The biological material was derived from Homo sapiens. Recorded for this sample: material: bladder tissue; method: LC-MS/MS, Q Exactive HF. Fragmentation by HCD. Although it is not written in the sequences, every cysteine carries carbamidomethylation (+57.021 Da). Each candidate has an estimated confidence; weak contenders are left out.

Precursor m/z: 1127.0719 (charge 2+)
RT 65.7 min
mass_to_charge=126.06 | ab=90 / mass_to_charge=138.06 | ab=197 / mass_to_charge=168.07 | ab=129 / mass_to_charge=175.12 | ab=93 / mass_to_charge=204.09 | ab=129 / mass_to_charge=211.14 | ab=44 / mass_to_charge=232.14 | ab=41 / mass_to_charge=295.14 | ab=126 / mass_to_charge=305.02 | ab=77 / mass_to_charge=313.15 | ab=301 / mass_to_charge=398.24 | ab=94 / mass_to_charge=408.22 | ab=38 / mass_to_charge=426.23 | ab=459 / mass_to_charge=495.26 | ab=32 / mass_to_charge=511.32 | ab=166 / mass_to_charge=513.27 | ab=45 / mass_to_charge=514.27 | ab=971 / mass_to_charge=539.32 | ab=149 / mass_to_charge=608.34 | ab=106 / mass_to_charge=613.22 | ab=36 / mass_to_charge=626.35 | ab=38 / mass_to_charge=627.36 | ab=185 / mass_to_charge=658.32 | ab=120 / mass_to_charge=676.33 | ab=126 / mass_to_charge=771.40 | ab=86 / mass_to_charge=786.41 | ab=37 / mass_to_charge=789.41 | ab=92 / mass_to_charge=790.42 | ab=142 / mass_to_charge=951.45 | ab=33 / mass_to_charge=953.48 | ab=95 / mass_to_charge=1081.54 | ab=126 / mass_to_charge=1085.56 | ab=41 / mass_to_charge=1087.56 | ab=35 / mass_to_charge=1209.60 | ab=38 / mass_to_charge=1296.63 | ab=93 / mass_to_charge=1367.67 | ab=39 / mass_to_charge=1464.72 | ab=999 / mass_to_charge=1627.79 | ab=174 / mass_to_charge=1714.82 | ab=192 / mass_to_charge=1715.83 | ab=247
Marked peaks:
- y1 +R, 175.12
- y2 +G, 232.14
- y5 +PGQ, 514.27
- y6 +I, 627.36
- y7 +Y, 790.42
- y8 +Y, 953.48
- y10 +GA, 1081.54
- y11 +Q, 1209.60
- y12 +S, 1296.63
- y13 +A, 1367.67
- y14 +P, 1464.72
- y15 +Y, 1627.79
- y16 +S, 1714.82
- b2 +IP, 211.14
- b4 +SQ, 426.23
- b5 +I, 539.32
- b6 +S, 626.35
- b7 +Y, 789.41
- b4-H2O, 408.22
- b6-H2O, 608.34
- b7-H2O, 771.40
- a4, 398.24
- a5, 511.32
- int. PSQ-H2O, 295.14
- int. PSQ, 313.15
- int. PSQIS, 513.27
- int. PSQISY, 676.33
- y16+i, 1715.83
Matches:
- IPSQISYPASQGAYYIPGQGR (secure, 99%)
Formula: C102H153N27O31
Precursor mass error: +3.0 ppm
Matched intensity: 85%
Species: Homo sapiens
Observed mass: 2252.129 Da